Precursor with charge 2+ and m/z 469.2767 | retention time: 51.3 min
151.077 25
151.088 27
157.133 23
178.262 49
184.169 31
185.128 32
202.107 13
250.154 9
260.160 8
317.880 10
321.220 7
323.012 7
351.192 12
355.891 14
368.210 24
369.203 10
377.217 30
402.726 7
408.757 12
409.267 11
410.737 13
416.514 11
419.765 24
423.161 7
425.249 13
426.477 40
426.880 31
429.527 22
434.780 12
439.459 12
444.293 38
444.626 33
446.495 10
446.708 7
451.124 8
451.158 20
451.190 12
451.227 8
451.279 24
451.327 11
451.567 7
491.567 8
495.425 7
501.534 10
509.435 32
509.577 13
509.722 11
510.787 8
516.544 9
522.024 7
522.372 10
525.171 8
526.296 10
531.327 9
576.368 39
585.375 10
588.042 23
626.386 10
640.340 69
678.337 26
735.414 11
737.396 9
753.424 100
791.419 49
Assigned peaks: 425.249 y4 | 526.296 y5 +T | 640.340 y6 +N | 753.424 y7 +L | 377.217 y7 2+ | 185.128 b2 +AL | 410.737 b8 2+ | 735.414 y7-H2O | 368.210 y7-H2O 2+ | 157.133 a2
First choice: ALLNTAVHV [high, 99%]
Mods: none | Elemental formula: C42H72N12O12 | Calculated mass: 936.5393 Da | Error: -0.4 ppm | Intensity explained: 27% | Bonds covered: 5 of 8 | Protein's organism: Homo sapiens | Residues whose order the peaks leave open: A1-L2, A6-H8

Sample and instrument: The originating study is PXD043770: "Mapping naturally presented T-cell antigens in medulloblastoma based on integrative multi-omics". The sample analysed here came from Homo sapiens. No protease was used to prepare these peptides. The fragmentation method was CID, and the measurements were made on Orbitrap Fusion Lumos.